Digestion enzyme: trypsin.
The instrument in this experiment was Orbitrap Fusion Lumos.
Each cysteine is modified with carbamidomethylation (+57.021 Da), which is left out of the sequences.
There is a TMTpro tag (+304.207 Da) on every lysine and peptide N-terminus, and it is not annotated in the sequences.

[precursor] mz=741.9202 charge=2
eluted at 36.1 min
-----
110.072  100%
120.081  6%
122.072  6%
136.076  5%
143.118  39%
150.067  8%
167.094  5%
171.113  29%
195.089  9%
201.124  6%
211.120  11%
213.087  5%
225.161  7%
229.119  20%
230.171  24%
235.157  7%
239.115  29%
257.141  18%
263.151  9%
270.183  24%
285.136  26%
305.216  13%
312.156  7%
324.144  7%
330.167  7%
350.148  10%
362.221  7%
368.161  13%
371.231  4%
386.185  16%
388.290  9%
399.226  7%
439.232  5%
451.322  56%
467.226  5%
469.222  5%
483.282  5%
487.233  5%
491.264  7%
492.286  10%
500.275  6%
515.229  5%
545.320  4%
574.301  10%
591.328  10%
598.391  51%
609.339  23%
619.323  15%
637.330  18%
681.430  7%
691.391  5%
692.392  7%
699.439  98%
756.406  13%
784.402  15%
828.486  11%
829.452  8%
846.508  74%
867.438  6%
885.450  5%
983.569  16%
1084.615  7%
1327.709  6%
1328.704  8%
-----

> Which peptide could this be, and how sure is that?
MSNFTFK (fairly high, 95%)

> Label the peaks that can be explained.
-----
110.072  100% ?
120.081  6% Imm-F
122.072  6% ?
136.076  5% ?
143.118  39% ?
150.067  8% ?
167.094  5% ?
171.113  29% ?
195.089  9% ?
201.124  6% ?
211.120  11% ?
213.087  5% ?
225.161  7% ?
229.119  20% ?
230.171  24% ?
235.157  7% ?
239.115  29% ?
257.141  18% ?
263.151  9% ?
270.183  24% ?
285.136  26% ?
305.216  13% cleaved tag
312.156  7% ?
324.144  7% ?
330.167  7% ?
350.148  10% ?
362.221  7% ?
368.161  13% ?
371.231  4% ?
386.185  16% ?
388.290  9% ?
399.226  7% ?
439.232  5% ?
451.322  56% y1
467.226  5% ?
469.222  5% ?
483.282  5% ?
487.233  5% ?
491.264  7% ?
492.286  10% ?
500.275  6% ?
515.229  5% ?
545.320  4% ?
574.301  10% ?
591.328  10% ?
598.391  51% y2
609.339  23% a3
619.323  15% b3-H2O
637.330  18% b3
681.430  7% y3-H2O
691.391  5% ?
692.392  7% ?
699.439  98% y3
756.406  13% a4
784.402  15% b4
828.486  11% ?
829.452  8% ?
846.508  74% y4
867.438  6% b5-H2O
885.450  5% b5
983.569  16% ?
1084.615  7% ?
1327.709  6% ?
1328.704  8% ?
-----

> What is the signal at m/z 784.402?
For m/z 784.402, the assignment is b4: the first 4 residues (MSNF), charge 1+.